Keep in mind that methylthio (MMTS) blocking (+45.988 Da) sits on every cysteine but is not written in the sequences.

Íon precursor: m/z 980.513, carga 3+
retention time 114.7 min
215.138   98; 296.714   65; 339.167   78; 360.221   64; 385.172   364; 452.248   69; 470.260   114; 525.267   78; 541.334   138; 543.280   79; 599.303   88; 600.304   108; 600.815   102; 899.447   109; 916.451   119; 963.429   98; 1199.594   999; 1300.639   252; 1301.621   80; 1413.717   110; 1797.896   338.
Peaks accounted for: 543.280 (y5), 916.451 (y9), 1199.594 (y12 +PSV), 600.304 (y12^2), 1300.639 (y13 +T), 1413.717 (y14 +I), 1797.896 (y18), 899.447 (y18^2), 215.138 (b2 +IT), 525.267 (y5-H2O), 470.260 (b5-H2O), 385.172 (internal PATD), 599.303 (internal PATDIT)
Top candidate: ITATTIGVNTGLPATDITPSVSNTASATHK
P(correct): 0.60
Lower-ranked matches: another sequence or form (prob. 0.40)
Precursor neutral mass: 2938.517 Da

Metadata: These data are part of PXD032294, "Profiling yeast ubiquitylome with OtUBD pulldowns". The sample was prepared from Saccharomyces cerevisiae. Digestion protease: trypsin. The peptides were measured on Q Exactive.